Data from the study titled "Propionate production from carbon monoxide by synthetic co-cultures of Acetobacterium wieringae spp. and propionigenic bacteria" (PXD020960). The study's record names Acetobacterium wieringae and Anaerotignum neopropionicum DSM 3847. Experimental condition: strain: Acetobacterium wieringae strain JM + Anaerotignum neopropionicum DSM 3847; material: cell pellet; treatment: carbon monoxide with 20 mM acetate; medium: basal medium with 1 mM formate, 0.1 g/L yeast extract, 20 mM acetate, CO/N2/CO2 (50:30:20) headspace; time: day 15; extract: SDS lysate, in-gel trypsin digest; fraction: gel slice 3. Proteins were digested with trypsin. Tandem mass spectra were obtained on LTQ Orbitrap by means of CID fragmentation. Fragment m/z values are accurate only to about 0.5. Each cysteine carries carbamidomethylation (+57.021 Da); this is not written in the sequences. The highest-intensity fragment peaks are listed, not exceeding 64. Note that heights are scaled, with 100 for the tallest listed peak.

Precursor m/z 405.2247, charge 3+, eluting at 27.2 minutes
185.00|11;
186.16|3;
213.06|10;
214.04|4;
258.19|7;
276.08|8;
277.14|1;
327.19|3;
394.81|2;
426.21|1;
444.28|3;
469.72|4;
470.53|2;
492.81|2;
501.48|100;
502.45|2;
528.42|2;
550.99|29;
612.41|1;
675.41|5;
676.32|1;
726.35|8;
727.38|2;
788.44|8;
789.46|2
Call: IVNVIFHDEK [high]
Modified residues: none; Precursor error: +1.6 ppm; Share of listed intensity explained: 87%; Backbone bonds with an ion: 6 of 9; Protein: L-lactate dehydrogenase (ldhB, A0A136WI16); Taxon: Anaerotignum neopropionicum
Annotation: 185.00 [a_2] | 213.06 [b_2] | 258.19 [y_2-18] | 276.08 [y_2] | 327.19 [b_3] | 394.81 [y_6(2+)] | 444.28 [y_7(2+)] | 469.72 [b_8(2+)] | 501.48 [y_8(2+)] | 550.99 [y_9(2+)] | 675.41 [y_5] | 676.32 [y_5 M+1] | 788.44 [y_6] | 789.46 [y_6 M+1]